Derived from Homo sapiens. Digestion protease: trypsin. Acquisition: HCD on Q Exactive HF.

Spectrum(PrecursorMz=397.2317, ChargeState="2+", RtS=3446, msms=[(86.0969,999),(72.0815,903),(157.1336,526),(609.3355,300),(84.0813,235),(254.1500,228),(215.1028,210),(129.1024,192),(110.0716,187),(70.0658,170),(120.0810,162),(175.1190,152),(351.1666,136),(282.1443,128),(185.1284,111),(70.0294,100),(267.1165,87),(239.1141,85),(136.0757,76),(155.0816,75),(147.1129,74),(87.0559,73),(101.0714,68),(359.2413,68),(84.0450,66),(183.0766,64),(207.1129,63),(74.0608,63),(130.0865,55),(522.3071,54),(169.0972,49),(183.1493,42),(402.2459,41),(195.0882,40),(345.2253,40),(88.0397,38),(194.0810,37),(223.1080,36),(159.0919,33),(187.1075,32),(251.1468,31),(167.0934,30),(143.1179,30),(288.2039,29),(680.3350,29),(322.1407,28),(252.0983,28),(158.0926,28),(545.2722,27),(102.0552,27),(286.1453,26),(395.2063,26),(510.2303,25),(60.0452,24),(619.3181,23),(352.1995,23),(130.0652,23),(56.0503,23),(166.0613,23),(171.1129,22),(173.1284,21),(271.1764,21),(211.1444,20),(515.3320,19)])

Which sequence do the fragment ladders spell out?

Precursor: m/z 397.2317; charge: 2+; neutral mass: 792.449 Da.

For the y series, read from the C-terminus and start from water plus a proton (19.018):
y1 175.1190: +156.1012 = R
y2 288.2039: +113.0849 = L/I
y3 359.2413: +71.0374 = A
y4 522.3071: +163.0658 = Y
y5 609.3355: +87.0284 = S
Delta (MH+ - last y): 184.12 = a gap that may be A + L/I (this step gives no order)

So far the sequence reads [184.12 Da]SYALR, with masses in place of the unread parts. Leu and Ile weigh the same, so both are written L.

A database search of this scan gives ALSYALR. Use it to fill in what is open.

The gap of 184.12 is AL, calculated 184.121.
Whole peptide: calculated 792.449 Da, measured 792.449.

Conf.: high
Ion assignments:
60.0452,immonium S
86.0969,immonium L/I
136.0757,immonium Y
157.1336,a2
158.0926,y1-NH3
175.1190,y1
185.1284,b2
254.1500,b3-H2O
271.1764,y2-NH3
288.2039,y2
322.1407,int. SYA
359.2413,y3
522.3071,y4
609.3355,y5